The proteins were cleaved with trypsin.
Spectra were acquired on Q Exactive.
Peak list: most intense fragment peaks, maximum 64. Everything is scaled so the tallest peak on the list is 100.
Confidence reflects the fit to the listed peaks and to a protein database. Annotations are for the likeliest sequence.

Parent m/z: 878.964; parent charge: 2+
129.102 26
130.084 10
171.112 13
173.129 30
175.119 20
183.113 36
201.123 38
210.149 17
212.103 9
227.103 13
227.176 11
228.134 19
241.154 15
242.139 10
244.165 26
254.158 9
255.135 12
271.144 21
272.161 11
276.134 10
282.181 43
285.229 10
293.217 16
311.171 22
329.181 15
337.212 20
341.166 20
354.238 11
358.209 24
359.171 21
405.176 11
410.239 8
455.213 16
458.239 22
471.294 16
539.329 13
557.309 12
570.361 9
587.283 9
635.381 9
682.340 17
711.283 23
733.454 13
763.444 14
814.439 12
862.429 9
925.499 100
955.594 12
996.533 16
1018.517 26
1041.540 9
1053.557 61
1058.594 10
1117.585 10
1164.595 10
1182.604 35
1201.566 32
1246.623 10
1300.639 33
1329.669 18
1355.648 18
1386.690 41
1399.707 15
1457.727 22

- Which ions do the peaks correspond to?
  y1-H2O at 129.102, y1-NH3 at 130.084, internal-VA at 171.112, a2 at 173.129, b2-H2O at 183.113, b2 at 201.123, internal-PE at 227.103, internal-LN at 228.134, y2 at 244.165, internal-TVA at 272.161, internal-AGF at 276.134, b3-H2O at 282.181, internal-TVAG at 329.181, y3 at 358.209, internal-AGFE at 405.176, b5-H2O at 410.239, internal-PEEV at 455.213, y4 at 471.294, b6-H2O at 557.309, y5 at 570.361, internal-PEEVLN at 682.340, y8 at 925.499, y9 at 996.533, y10 at 1053.557, y11-H2O at 1164.595, y11 at 1182.604, y12 at 1329.669, y13 at 1386.690, b14 at 1399.707, y14 at 1457.727

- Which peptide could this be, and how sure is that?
  VTVAGFEGAPEEVLNPK
Est. probability: 99%
Likely interfering peptide: NPFVVC[Carbamidomethyl]GATYTPIYR, 2+, precursor 879.44. Ions: y1 at 175.119, b2 at 212.103, b3 at 359.171, b4 at 458.239, y9 at 1041.540, y10 at 1201.566, y11 at 1300.639